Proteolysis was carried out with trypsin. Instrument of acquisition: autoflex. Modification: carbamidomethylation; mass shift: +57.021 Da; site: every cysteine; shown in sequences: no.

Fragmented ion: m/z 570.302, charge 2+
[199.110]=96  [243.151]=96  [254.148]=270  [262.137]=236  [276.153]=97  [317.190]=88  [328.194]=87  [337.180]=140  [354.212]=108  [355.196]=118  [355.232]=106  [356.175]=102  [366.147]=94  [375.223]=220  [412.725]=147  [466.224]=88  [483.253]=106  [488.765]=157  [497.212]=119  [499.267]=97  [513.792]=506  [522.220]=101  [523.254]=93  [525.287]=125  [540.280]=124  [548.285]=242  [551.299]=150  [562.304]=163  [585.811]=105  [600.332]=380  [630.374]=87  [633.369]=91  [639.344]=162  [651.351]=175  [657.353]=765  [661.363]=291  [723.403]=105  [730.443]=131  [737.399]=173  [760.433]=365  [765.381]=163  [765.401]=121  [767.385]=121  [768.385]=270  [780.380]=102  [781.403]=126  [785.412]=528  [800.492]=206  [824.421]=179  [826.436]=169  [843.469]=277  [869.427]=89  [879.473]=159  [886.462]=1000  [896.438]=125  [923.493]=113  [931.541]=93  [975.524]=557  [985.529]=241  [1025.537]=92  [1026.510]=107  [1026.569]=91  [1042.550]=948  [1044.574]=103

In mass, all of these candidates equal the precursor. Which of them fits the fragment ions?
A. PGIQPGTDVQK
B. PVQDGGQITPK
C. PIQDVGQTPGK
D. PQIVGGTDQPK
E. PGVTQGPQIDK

PGVTQGPQIDK, candidate E. b and y ions matched in the spectrum: 3 for A, 2 for B, 1 for C, 3 for D and 13 for E.

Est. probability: 99%
Labelled peaks: 262.137 = y2+, 375.223 = y3+, 600.332 = y5+, 657.353 = y6+, 785.412 = y7+, 886.462 = y8+, 985.529 = y9+, 1042.550 = y10+, 254.148 = b3+, 355.196 = b4+, 483.253 = b5+, 540.280 = b6+, 765.381 = b8+, 639.344 = y6-H2O+, 768.385 = y7-NH3+, 869.427 = y8-NH3+, 337.180 = b4-H2O+, 466.224 = b5-NH3+, 523.254 = b6-NH3+